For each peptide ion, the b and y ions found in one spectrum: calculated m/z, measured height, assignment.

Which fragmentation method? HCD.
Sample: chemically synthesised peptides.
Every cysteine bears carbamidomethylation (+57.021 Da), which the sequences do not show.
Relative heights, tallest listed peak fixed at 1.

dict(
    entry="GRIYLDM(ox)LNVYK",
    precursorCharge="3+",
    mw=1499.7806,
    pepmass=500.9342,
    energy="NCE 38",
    ions=[(147.113, 0.49, "y1+"), (214.130, 0.30, "b2+"), (310.176, 0.81, "y2+"), (327.214, 0.35, "b3+"), (359.698, 0.02, "b6++"), (409.245, 0.18, "y3+"), (433.215, 0.01, "b7++"), (490.277, 0.90, "b4+"), (506.263, 0.22, "y8++"), (523.287, 0.30, "y4+"), (603.361, 0.26, "b5+"), (636.372, 0.21, "y5+"), (718.388, 1.00, "b6+"), (783.407, 0.05, "y6+"), (865.424, 0.12, "b7+"), (898.434, 0.03, "y7+"), (978.508, 0.01, "b8+"), (1011.518, 0.02, "y8+"), (1092.551, 0.02, "b9+")]
)

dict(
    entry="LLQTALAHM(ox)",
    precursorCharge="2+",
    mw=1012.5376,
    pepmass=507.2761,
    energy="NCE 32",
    ions=[(166.053, 1.00, "y1+"), (227.175, 0.42, "b2+"), (303.112, 0.68, "y2+"), (374.149, 0.63, "y3+"), (487.233, 0.30, "y4+"), (558.270, 0.37, "y5+"), (659.318, 0.72, "y6+"), (787.377, 0.50, "y7+")]
)

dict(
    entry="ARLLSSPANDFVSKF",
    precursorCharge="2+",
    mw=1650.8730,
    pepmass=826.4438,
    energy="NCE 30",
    ions=[(228.146, 0.09, "b2+"), (294.181, 0.52, "y2+"), (381.213, 0.65, "y3+"), (454.314, 0.13, "b4+"), (480.282, 0.13, "y4+"), (513.272, 0.43, "b10++"), (541.346, 0.13, "b5+"), (586.807, 0.13, "b11++"), (627.350, 0.17, "y5+"), (628.378, 0.39, "b6+"), (636.341, 0.09, "b12++"), (679.857, 0.09, "b13++"), (743.904, 0.09, "b14++"), (796.468, 0.17, "b8+"), (910.510, 0.13, "b9+"), (1024.510, 0.09, "y9+"), (1025.537, 0.96, "b10+"), (1172.606, 0.57, "b11+"), (1271.674, 1.00, "b12+"), (1358.706, 0.43, "b13+")]
)

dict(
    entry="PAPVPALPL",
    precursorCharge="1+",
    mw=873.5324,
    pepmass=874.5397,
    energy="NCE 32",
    ions=[(169.097, 0.67, "b2+"), (229.155, 0.81, "y2+"), (266.150, 0.41, "b3+"), (342.239, 0.28, "y3+"), (365.218, 1.00, "b4+"), (510.329, 0.56, "y5+"), (533.308, 0.29, "b6+"), (646.392, 0.90, "b7+")]
)

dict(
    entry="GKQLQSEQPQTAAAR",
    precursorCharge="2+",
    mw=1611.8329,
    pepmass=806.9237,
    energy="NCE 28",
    ions=[(175.119, 0.07, "y1+"), (186.124, 0.13, "b2+"), (246.156, 0.07, "y2+"), (314.182, 0.20, "b3+"), (317.193, 0.13, "y3+"), (388.230, 0.07, "y4+"), (427.266, 0.27, "b4+"), (489.278, 0.07, "y5+"), (555.325, 0.20, "b5+"), (714.389, 1.00, "y7+"), (771.400, 0.13, "b7+"), (842.448, 0.33, "y8+"), (899.458, 0.33, "b8+"), (971.490, 0.20, "y9+"), (1058.522, 0.73, "y10+"), (1186.581, 0.47, "y11+"), (1299.665, 0.33, "y12+")]
)

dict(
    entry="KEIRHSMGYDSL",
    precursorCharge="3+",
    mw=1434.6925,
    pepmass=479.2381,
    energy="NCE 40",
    ions=[(110.071, 0.23, "Imm-H"), (132.102, 1.00, "y1+"), (219.134, 0.37, "y2+"), (258.145, 0.04, "b2+"), (332.698, 0.07, "b5++"), (371.229, 0.03, "b3+"), (376.214, 0.17, "b6++"), (441.734, 0.15, "b7++"), (470.245, 0.44, "b8++"), (527.330, 0.14, "b4+"), (551.777, 0.14, "b9++"), (609.290, 0.25, "b10++"), (652.806, 0.04, "b11++"), (664.389, 0.07, "b5+"), (751.421, 0.07, "b6+"), (882.461, 0.04, "b7+"), (939.483, 0.18, "b8+"), (1217.573, 0.01, "b10+")]
)

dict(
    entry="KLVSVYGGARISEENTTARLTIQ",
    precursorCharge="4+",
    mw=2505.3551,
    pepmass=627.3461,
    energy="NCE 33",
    ions=[(147.076, 1.00, "y1+"), (242.186, 0.09, "b2+"), (260.160, 0.12, "y2+"), (341.255, 0.11, "b3+"), (428.287, 0.04, "b4+"), (516.303, 0.02, "b10++"), (527.355, 0.13, "b5+"), (568.969, 0.03, "b16+++"), (572.846, 0.01, "b11++"), (587.315, 0.01, "y16+++"), (616.362, 0.02, "b12++"), (630.393, 0.04, "y5+"), (678.364, 0.04, "b19+++"), (680.883, 0.08, "b13++"), (690.419, 0.02, "b6+"), (701.430, 0.19, "y6+"), (716.059, 0.02, "b20+++"), (738.389, 0.04, "y13++"), (745.404, 0.13, "b14++"), (749.741, 0.20, "b21+++"), (787.436, 0.10, "b22+++"), (793.427, 0.02, "y22+++"), (802.478, 0.18, "y7+"), (852.949, 0.02, "b16++"), (908.979, 0.02, "y17++"), (990.511, 0.01, "y18++"), (1124.108, 0.03, "b21++")]
)

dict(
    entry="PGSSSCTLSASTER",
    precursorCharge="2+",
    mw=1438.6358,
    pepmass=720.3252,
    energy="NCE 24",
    ions=[(155.081, 0.15, "b2+"), (175.119, 0.17, "y1+"), (242.114, 0.24, "b3+"), (304.162, 0.05, "y2+"), (329.146, 0.21, "b4+"), (405.209, 0.11, "y3+"), (416.178, 0.18, "b5+"), (492.241, 0.34, "y4+"), (563.278, 0.33, "y5+"), (576.208, 0.12, "b6+"), (643.288, 0.14, "y12++"), (650.310, 1.00, "y6+"), (671.799, 0.13, "y13++"), (677.256, 0.16, "b7+"), (763.394, 0.51, "y7+"), (790.340, 0.36, "b8+"), (864.442, 0.61, "y8+"), (877.372, 0.16, "b9+"), (948.409, 0.12, "b10+"), (1024.473, 0.58, "y9+"), (1035.441, 0.04, "b11+"), (1111.505, 0.47, "y10+"), (1198.537, 0.34, "y11+"), (1265.531, 0.06, "b13+"), (1285.569, 0.22, "y12+"), (1342.590, 0.27, "y13+")]
)

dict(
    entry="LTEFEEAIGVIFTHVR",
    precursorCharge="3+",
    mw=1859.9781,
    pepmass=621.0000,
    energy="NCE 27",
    ions=[(175.119, 0.08, "y1+"), (215.139, 0.56, "b2+"), (274.187, 0.07, "y2+"), (330.185, 0.07, "y5++"), (344.182, 0.10, "b3+"), (386.727, 0.13, "y6++"), (411.246, 0.10, "y3+"), (436.261, 0.04, "y7++"), (464.772, 0.21, "y8++"), (491.250, 0.08, "b4+"), (512.294, 0.25, "y4+"), (521.314, 0.15, "y9++"), (556.832, 0.18, "y10++"), (621.354, 0.62, "y11++"), (659.362, 0.51, "y5+"), (685.875, 0.47, "y12++"), (759.409, 0.78, "y13++"), (772.446, 0.54, "y6+"), (820.372, 0.09, "b7+"), (823.930, 1.00, "y14++"), (871.515, 0.15, "y7+"), (874.454, 0.66, "y15++"), (928.536, 0.83, "y8+"), (933.456, 0.03, "b8+"), (990.478, 0.07, "b9+"), (1041.620, 0.22, "y9+"), (1089.546, 0.04, "b10+"), (1112.657, 0.10, "y10+"), (1241.700, 0.07, "y11+")]
)

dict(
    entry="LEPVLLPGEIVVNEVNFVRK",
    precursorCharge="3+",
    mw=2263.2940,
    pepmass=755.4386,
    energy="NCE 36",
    ions=[(147.113, 0.11, "y1+"), (243.134, 0.49, "b2+"), (303.214, 0.10, "y2+"), (340.187, 0.09, "b3+"), (402.282, 0.07, "y3+"), (439.255, 0.08, "b4+"), (549.351, 0.16, "y4+"), (602.346, 0.05, "y10++"), (658.888, 0.06, "y11++"), (663.394, 0.38, "y5+"), (751.920, 0.06, "y13++"), (762.476, 0.40, "b7+"), (800.446, 0.94, "y14++"), (819.497, 0.21, "b8+"), (856.988, 0.20, "y15++"), (891.505, 0.32, "y7+"), (1005.548, 0.91, "y8+"), (1104.616, 1.00, "y9+"), (1203.684, 0.61, "y10+"), (1316.769, 0.18, "y11+"), (1445.811, 0.05, "y12+"), (1502.833, 0.12, "y13+"), (1599.885, 0.61, "y14+")]
)

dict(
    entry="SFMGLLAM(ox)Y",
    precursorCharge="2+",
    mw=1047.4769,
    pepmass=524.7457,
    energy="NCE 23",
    ions=[(182.081, 1.00, "y1+"), (235.108, 0.62, "b2+"), (329.117, 0.50, "y2+"), (400.154, 0.43, "y3+"), (513.238, 0.23, "y4+"), (536.254, 0.17, "b5+"), (683.343, 0.18, "y6+"), (720.375, 0.14, "b7+"), (814.384, 0.55, "y7+"), (867.410, 0.20, "b8+")]
)

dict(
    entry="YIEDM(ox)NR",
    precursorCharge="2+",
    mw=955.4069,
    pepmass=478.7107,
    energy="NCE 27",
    ions=[(175.119, 0.14, "y1+"), (277.155, 0.19, "b2+"), (289.162, 0.02, "y2+"), (397.179, 0.03, "y6++"), (436.197, 0.08, "y3+"), (551.224, 0.14, "y4+"), (680.267, 1.00, "y5+"), (793.351, 0.17, "y6+")]
)

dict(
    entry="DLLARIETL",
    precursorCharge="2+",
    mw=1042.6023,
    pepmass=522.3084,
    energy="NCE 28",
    ions=[(132.102, 0.21, "y1+"), (229.118, 0.37, "b2+"), (233.150, 0.28, "y2+"), (342.202, 0.08, "b3+"), (406.237, 0.04, "b7++"), (408.253, 0.06, "y7++"), (456.761, 0.04, "b8++"), (569.341, 0.06, "b5+"), (631.377, 0.13, "y5+"), (682.425, 0.08, "b6+"), (702.414, 0.67, "y6+"), (811.467, 0.37, "b7+"), (815.499, 1.00, "y7+"), (912.515, 0.22, "b8+"), (928.583, 0.03, "y8+")]
)

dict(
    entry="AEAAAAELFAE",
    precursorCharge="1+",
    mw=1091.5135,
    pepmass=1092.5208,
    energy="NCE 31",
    ions=[(148.060, 0.03, "y1+"), (201.087, 0.35, "b2+"), (219.098, 0.06, "y2+"), (272.124, 0.85, "b3+"), (343.161, 0.80, "b4+"), (366.166, 0.12, "y3+"), (414.198, 1.00, "b5+"), (479.250, 0.03, "y4+"), (485.235, 0.61, "b6+"), (608.293, 0.02, "y5+"), (614.278, 0.94, "b7+"), (679.330, 0.01, "y6+"), (727.362, 0.44, "b8+"), (874.430, 0.15, "b9+"), (945.468, 0.02, "b10+")]
)